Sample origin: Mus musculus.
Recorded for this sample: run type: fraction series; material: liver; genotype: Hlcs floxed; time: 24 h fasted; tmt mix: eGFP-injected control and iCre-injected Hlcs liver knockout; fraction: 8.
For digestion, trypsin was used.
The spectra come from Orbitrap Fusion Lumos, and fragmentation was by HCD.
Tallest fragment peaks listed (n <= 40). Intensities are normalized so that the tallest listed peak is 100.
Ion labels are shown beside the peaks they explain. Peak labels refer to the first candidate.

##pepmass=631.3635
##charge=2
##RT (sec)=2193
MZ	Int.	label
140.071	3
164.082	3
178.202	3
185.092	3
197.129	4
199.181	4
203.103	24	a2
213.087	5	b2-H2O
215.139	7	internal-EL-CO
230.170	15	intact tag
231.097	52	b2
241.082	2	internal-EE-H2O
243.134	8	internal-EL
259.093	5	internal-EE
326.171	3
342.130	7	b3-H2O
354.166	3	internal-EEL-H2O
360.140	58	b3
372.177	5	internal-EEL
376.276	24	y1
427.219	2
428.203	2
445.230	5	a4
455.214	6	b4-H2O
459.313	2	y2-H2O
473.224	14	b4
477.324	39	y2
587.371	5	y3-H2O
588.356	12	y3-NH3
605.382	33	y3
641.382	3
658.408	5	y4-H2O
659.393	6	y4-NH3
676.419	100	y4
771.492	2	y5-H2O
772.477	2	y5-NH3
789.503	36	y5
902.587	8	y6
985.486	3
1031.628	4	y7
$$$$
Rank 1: TEELIAQTK(+229.16) (confidence 99%)
Modified residues: a TMT 6/10/11-plex tag on K9
Theoretical neutral mass: 1260.7128 Da
Mass error: -0.3 ppm
Intensity explained: 94%
Cleavages seen: 7 of 8
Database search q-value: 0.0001
Source protein: Neurolysin, mitochondrial (Nln, Q91YP2)
Residues: 61-69
Taxon: Mus musculus
Stretches of unproven order: T1-E2